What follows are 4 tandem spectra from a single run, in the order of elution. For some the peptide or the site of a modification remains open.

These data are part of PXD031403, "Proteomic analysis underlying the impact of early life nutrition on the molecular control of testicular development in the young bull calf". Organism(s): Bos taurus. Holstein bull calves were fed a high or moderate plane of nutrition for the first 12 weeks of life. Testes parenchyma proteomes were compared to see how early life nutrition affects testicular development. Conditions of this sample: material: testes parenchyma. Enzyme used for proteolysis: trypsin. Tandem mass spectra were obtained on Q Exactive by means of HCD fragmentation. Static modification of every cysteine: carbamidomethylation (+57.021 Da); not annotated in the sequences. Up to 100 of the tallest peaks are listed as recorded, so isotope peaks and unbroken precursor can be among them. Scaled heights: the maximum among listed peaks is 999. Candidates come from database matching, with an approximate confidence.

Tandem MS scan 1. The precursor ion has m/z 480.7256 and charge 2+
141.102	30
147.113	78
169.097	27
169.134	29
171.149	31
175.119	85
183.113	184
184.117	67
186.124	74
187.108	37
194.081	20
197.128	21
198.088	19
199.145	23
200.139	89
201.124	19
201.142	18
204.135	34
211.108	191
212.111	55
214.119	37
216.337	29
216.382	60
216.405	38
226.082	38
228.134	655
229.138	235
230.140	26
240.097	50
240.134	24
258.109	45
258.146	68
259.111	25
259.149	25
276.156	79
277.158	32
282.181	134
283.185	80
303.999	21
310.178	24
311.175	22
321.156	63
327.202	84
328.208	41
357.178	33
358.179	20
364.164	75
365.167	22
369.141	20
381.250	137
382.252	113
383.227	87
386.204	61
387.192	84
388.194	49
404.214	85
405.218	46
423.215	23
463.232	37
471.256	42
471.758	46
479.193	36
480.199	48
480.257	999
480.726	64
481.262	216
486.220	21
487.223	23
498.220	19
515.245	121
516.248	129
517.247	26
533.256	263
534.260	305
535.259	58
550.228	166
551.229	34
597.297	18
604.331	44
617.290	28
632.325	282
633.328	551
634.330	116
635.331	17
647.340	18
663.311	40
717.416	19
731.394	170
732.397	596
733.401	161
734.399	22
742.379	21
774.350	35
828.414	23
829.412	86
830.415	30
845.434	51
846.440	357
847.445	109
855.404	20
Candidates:
#1 DVT(-h2o)IADCGK: 30%
#2 D(-h2o)VTIADCGK: 5%
Positional isomers that this scan does not fully resolve.
Explained peaks for the leading candidate: y1 = 147.113 | y2-18 = 186.124 | a2 = 187.108 | y2 = 204.135 | y4^2+ = 240.097 | y3 = 364.164 | y3 isotope = 365.167 | y8^2+ = 423.215 | precursor^2+ = 480.726 | y5 = 550.228 | y5 isotope = 551.229 | b6 = 597.297 | y6 = 663.311 | y8 = 845.434

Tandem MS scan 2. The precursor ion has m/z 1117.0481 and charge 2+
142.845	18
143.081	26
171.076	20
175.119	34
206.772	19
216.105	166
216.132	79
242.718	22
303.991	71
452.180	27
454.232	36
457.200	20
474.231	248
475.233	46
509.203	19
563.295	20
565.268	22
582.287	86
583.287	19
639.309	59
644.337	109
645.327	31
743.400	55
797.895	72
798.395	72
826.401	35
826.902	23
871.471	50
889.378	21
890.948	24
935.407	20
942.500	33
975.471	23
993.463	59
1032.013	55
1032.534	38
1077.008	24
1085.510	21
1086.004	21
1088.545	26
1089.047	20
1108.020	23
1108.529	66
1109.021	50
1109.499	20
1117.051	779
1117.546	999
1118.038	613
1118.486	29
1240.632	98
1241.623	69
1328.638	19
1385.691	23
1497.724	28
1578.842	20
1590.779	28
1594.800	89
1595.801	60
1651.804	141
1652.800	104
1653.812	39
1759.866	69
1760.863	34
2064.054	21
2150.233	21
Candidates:
#1 GP(ox)P(ox)GLQGPP(ox)GSP(ox)GQAGAVGIP(ox)GER: 75%
Explained peaks: a2 = 143.081 | b2 = 171.076 | y1 = 175.119 | b5 = 454.232 | y4-17 = 457.200 | y4 = 474.231 | y4 isotope = 475.233 | b6-17 = 565.268 | b6 = 582.287 | b6 isotope = 583.287 | b7 = 639.309 | y6 = 644.337 | y7 = 743.400 | y17^2+ = 797.895 | y17^2+ isotope = 798.395 | y18^2+ = 826.401 | y18^2+ isotope = 826.902 | y9 = 871.471 | y10 = 942.500 | b11 = 993.463 | y22^2+ = 1032.013 | y23^2+ = 1088.545 | y23^2+ isotope = 1089.047 | precursor-17^2+ = 1108.529 | precursor-17^2+ isotope = 1109.021 | precursor^2+ = 1117.051 | precursor^2+ isotope = 1117.546 | precursor^2+ 2nd isotope = 1118.038 | y13 = 1240.632 | y16 = 1497.724 | y17 = 1594.800 | y17 isotope = 1595.801 | y18 = 1651.804 | y18 isotope = 1652.800 | y18 2nd isotope = 1653.812 | b20 = 1759.866 | b20 isotope = 1760.863

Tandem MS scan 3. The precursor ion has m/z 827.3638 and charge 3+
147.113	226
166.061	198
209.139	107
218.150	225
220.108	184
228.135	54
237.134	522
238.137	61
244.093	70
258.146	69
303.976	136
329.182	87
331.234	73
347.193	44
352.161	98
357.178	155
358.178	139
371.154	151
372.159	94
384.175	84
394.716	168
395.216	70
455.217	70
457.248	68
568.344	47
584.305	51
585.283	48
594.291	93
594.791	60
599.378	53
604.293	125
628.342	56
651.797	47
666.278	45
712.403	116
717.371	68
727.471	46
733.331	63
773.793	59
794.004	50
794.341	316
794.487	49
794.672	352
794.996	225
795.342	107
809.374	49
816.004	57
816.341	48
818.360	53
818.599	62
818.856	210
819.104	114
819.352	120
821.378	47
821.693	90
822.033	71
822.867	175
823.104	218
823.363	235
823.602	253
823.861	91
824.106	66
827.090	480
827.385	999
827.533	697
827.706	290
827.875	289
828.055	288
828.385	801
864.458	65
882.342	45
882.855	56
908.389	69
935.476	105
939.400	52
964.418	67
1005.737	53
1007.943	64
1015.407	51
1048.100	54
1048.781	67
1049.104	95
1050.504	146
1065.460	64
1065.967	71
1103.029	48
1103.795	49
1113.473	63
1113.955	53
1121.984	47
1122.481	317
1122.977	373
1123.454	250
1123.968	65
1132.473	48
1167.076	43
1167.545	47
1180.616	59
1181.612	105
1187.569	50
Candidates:
#1 VHN(deam)DAQSFDYDHDAFLGAEEAK: 95%
Explained peaks: y1 = 147.113 | a2 = 209.139 | y2 = 218.150 | b2 = 237.134 | b2 isotope = 238.137 | y3-18 = 329.182 | y3 = 347.193 | b3 = 352.161 | y11-18^2+ = 585.283 | y11^2+ = 594.291 | y11^2+ isotope = 594.791 | y6 = 604.293 | y12^2+ = 651.797 | b6 = 666.278 | y7 = 717.371 | y13^2+ = 733.331 | precursor-17^3+ = 821.693 | precursor-17^3+ isotope = 822.033 | y8 = 864.458 | b15^2+ = 882.342 | y9 = 935.476 | b9 = 1015.407 | y10 = 1050.504 | y20-18^2+ = 1113.473 | y20-17^2+ = 1113.955 | y20^2+ = 1122.481 | y20^2+ isotope = 1122.977 | b20-17^2+ = 1123.454 | y11 = 1187.569

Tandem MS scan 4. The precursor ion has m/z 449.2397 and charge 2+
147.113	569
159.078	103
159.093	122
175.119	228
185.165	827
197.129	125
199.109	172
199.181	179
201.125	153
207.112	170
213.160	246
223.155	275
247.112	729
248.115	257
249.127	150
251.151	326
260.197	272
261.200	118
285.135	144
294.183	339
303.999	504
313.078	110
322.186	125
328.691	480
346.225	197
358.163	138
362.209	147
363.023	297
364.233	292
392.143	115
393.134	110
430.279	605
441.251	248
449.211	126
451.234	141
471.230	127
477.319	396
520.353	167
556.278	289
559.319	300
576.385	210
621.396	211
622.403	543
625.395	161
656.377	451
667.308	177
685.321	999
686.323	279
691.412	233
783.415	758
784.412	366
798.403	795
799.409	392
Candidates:
#1 VLEDFFK: 99%
Explained peaks: y1 = 147.113 | a2 = 185.165 | b2 = 213.160 | y2 = 294.183 | internal-LED = 358.163 | internal-EDF = 392.143 | y3 = 441.251 | y4 = 556.278 | y5-18 = 667.308 | y5 = 685.321 | y5 isotope = 686.323 | y6 = 798.403 | y6 isotope = 799.409